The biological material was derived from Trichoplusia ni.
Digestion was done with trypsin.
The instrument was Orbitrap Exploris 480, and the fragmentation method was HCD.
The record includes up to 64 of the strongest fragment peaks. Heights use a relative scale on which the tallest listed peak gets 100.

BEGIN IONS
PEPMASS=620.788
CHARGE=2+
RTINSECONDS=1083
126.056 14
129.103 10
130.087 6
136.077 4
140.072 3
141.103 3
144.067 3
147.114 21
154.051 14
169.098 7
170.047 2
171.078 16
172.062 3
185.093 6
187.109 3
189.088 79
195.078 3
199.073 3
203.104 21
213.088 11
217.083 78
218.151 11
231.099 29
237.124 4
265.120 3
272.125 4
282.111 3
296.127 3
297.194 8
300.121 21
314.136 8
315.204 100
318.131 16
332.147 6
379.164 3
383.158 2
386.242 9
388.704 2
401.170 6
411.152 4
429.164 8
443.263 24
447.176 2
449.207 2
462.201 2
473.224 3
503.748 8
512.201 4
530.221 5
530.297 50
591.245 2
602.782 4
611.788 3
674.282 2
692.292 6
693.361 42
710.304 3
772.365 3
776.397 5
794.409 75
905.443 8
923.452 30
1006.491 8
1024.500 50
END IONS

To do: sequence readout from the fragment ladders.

The precursor is at m/z 620.788, its charge is 2+, and its neutral mass is 1239.561 Da.

y-ion series, C-terminus onward, starting at 19.018 (water plus a proton):
y1 147.114: +128.096 = K
y2 218.151: +71.037 = A
y3 315.204: +97.053 = P
y4 386.242: +71.038 = A
y5 443.263: +57.021 = G
y6 530.297: +87.034 = S
y7 693.361: +163.064 = Y
y8 794.409: +101.048 = T
y9 923.452: +129.043 = E
y10 1024.500: +101.048 = T
The gap from the last y ion to the whole peptide (MH+) is 216.07, which corresponds to a gap that may be D + T, or E + S (this step gives no order)

The b-ion series, read from the N-terminus, with a start of 1.007 (one proton):
b2 217.083: +216.076 = a gap that may be D + T, or E + S (this step gives no order)
b3 318.131: +101.048 = T
b4 447.176: +129.045 = E

Result: (216.076 Da)TETYSGAPAK, incomplete where a mass is shown.

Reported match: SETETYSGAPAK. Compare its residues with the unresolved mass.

- SE: calculated 216.075, observed 216.076
Total: 1239.562 Da calculated, 1239.561 Da from the precursor.

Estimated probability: 99%
Fragment matches: 129.103 (y1-H2O) | 130.087 (y1-NH3) | 136.077 (imm(Y)) | 141.103 (int(AP-CO)) | 147.114 (y1) | 169.098 (int(AP)) | 189.088 (a2) | 199.073 (b2-H2O) | 203.104 (int(ET-CO)) | 213.088 (int(ET-H2O)) | 217.083 (b2) | 218.151 (y2) | 231.099 (int(ET)) | 237.124 (int(TY-CO)) | 265.120 (int(TY)) | 297.194 (y3-H2O) | 300.121 (b3-H2O) | 314.136 (int(TET-H2O)) | 315.204 (y3) | 318.131 (b3) | 332.147 (int(TET)) | 379.164 (int(YSGA)) | 386.242 (y4) | 388.704 (y8-H2O++) | 429.164 (b4-H2O) | 443.263 (y5) | 447.176 (b4) | 503.748 (y10-H2O++) | 530.297 (y6) | 611.788 (precursor-H2O++) | 693.361 (y7) | 776.397 (y8-H2O) | 794.409 (y8) | 905.443 (y9-H2O) | 923.452 (y9) | 1006.491 (y10-H2O) | 1024.500 (y10)